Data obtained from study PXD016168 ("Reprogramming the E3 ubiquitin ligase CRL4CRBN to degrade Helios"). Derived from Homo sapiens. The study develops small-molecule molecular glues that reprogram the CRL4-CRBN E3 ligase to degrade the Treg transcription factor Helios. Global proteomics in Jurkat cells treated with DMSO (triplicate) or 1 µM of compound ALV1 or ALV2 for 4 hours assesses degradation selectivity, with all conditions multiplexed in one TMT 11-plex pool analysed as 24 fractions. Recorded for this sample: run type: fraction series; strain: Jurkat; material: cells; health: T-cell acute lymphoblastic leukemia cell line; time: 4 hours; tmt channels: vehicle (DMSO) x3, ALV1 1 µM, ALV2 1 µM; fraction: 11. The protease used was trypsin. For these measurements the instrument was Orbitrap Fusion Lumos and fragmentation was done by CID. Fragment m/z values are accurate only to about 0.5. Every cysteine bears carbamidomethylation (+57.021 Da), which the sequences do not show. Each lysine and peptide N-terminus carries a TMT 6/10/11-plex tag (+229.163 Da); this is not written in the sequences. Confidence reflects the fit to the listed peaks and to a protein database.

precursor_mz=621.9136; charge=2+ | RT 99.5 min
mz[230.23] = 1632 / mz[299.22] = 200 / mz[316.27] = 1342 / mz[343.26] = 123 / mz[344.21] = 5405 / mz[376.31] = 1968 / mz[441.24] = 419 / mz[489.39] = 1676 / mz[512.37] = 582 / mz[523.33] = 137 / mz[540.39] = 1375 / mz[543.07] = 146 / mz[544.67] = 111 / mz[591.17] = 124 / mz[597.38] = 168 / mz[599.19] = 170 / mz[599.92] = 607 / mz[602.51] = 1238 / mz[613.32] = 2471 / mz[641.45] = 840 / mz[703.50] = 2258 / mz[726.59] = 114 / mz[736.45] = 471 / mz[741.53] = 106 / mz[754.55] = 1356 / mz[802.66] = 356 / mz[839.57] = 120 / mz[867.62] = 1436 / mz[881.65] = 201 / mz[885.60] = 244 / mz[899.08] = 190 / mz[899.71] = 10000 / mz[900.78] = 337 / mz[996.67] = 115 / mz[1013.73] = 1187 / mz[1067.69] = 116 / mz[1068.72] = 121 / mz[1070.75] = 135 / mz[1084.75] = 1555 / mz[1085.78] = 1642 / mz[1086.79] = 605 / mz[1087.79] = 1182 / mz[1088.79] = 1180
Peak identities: y1 +K (376.31), y2 +L (489.39), y3 +L (602.51), y4 +T (703.50), y5 +V (802.66), y6 +P (899.71), b1 +N (344.21), b2 +P (441.24), b3 +V (540.39), b4 +T (641.45), b5 +L (754.55), b6 +L (867.62), y6-H2O (881.65), b3-NH3 (523.33), b5-H2O (736.45), a1 (316.27), a3 (512.37), y6 13C (900.78)
Possible sequences: {"NPVTLLK": "99%"}
Mods: only the fixed ones | Monoisotopic mass: 1241.8113 Da | Error: +1.1 ppm | Bonds covered: 6 of 6 | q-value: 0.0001 | Protein match: Spindle and kinetochore-associated protein 2 (SKA2, Q8WVK7)